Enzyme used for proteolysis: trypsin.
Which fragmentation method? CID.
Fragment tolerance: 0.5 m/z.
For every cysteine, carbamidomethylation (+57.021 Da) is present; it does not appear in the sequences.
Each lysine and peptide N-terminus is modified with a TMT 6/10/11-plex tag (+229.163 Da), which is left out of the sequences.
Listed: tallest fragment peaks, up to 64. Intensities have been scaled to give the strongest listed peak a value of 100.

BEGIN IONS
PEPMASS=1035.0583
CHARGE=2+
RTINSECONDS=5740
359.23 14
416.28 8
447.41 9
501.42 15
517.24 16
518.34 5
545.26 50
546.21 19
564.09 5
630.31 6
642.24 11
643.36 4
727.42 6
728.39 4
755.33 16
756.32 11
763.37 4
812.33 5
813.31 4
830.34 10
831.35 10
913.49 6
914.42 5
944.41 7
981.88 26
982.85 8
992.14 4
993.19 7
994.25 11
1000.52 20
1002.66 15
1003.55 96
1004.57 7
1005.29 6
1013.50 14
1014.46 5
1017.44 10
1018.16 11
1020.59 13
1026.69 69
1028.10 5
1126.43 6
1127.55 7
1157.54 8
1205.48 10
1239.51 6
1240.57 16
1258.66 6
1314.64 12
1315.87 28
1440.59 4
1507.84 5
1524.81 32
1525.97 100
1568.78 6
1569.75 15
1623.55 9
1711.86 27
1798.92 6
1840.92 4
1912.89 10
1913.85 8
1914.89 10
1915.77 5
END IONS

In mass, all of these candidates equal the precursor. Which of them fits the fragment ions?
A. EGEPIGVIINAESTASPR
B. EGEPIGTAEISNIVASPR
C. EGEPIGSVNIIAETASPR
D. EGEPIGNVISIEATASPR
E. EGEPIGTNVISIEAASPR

EGEPIGTNVISIEAASPR, listed as E. Matched b and y ions: 9 for A, 11 for B, 9 for C, 9 for D and 16 for E.

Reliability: 99%
Fragment matches:
359.23,y3 or b1
416.28,b2
501.42,y5
517.24,a3
545.26,b3
546.21,b3 isotope
630.31,y6
642.24,b4
643.36,b4 isotope
727.42,a5
755.33,b5
763.37,y15++
830.34,y8
913.49,b7
914.42,b7 isotope
1126.43,b9
1240.57,y12-NH3
1314.64,y13
1507.84,y15-NH3
1524.81,y15
1568.78,b13